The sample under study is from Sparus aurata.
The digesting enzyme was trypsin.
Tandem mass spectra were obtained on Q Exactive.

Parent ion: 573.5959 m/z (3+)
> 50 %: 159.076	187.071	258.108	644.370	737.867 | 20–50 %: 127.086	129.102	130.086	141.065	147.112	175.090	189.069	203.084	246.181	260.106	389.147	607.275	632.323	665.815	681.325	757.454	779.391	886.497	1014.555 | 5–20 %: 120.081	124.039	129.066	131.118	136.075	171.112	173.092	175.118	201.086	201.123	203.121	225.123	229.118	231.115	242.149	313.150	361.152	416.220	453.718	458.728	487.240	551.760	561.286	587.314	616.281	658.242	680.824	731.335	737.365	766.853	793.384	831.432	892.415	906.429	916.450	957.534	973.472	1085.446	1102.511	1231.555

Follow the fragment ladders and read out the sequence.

Precursor m/z 573.5959 at 3+ works out to 1717.766 Da neutral mass.

Starting from water plus a proton (19.018), the y series reads from the C-terminus:
y1 147.112: +128.094 = K
y2 246.181: +99.069 = V
y? 561.286: +315.105 = a gap that may be E + W (this step gives no order)
y? 632.323: +71.037 = A
y? 779.391: +147.068 = F
y? 916.450: +137.059 = H
y? 973.472: +57.022 = G
y? 1102.511: +129.039 = E
y? 1231.555: +129.044 = E
Gap from the last y ion to MH+: 487.22 = a gap, left open

With a proton (1.007) as the starting point, the b ladder from the N-terminus reads:
b? 187.071: +186.064 = a gap that may be W, or A + D, or E + G (this step gives no order)
b? 258.108: +71.037 = A
b? 389.147: +131.039 = M

Between the cleavages of b 389.147 and y 1231.555, by the precursor mass: 99.08 = V

What the steps support is {186.064}AMVEEGHFA{315.105}VK; they leave the rest open.

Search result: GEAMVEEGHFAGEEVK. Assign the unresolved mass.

The gap of 186.064 is GE, calculated 186.064.
The gap of 315.105 is GEE, calculated 315.107.
Peptide mass: 1717.762 Da (calculated).

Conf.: near certain
What each peak is: 120.081 -> immonium F; 129.066 -> internal AG; 129.102 -> y1-H2O; 130.086 -> y1-NH3; 147.112 -> y1; 159.076 -> a2; 173.092 -> internal EA-CO; 175.090 -> internal AM-CO; 187.071 -> b2; 201.086 -> internal EA; 201.123 -> internal VE-CO; 203.084 -> internal AM; 203.121 -> internal MV-CO; 229.118 -> internal VE; 231.115 -> internal MV; 246.181 -> y2; 258.108 -> b3; 361.152 -> a4; 389.147 -> b4; 458.728 -> y8^2+; 487.240 -> y9^2+; 551.760 -> y10^2+; 561.286 -> y5; 607.275 -> y11-H2O^2+; 616.281 -> y11^2+; 632.323 -> y6; 665.815 -> y12^2+; 731.335 -> y13^2+; 766.853 -> y14^2+; 779.391 -> y7; 916.450 -> y8; 973.472 -> y9; 1102.511 -> y10; 1231.555 -> y11
Looks chimeric with: MGAEIANQALK/2 at m/z 573.30, with 189.069 -> b2; 260.106 -> b3; 644.370 -> y6; 757.454 -> y7; 886.497 -> y8; 957.534 -> y9; 1014.555 -> y10